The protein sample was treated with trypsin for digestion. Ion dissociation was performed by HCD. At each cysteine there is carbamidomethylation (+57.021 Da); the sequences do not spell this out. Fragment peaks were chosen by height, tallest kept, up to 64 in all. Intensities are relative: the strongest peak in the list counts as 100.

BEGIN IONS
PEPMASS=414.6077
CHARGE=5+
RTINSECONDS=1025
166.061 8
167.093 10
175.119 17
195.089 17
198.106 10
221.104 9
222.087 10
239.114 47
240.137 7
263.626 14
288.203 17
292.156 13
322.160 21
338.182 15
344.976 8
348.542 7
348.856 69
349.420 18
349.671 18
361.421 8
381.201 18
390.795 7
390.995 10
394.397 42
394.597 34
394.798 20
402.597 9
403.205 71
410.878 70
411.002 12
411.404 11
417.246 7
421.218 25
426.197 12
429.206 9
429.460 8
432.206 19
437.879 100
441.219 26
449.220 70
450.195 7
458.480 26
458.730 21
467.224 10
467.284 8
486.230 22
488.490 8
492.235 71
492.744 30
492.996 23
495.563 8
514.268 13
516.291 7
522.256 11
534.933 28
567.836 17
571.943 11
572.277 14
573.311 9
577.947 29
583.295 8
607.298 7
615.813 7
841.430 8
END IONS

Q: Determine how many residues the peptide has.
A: 17 residues long.

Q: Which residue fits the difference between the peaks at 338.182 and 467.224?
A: The difference is 129.042, which corresponds to glutamate (E), residue mass 129.043.

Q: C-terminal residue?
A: R, that is, arginine.

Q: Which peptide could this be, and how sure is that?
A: THVEKEDGEARERDEIR
Probability correct: 0.99
Runners-up: none found

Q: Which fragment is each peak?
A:
* 175.119 = y1
* 288.203 = y2
* 417.246 = y3
* 348.856 = y8+++
* 615.813 = y10++
* 410.878 = y10+++
* 449.220 = y11+++
* 492.235 = y12+++
* 534.933 = y13+++
* 577.947 = y14+++
* 394.397 = y16^5
* 239.114 = b2
* 338.182 = b3
* 467.224 = b4
* 607.298 = y10-NH3++
* 221.104 = b2-H2O
* 411.002 = precursor-H2O^5
* 486.230 = internal-EARE
* 394.597 = y16^5 13C
* 394.798 = y16^5 13C2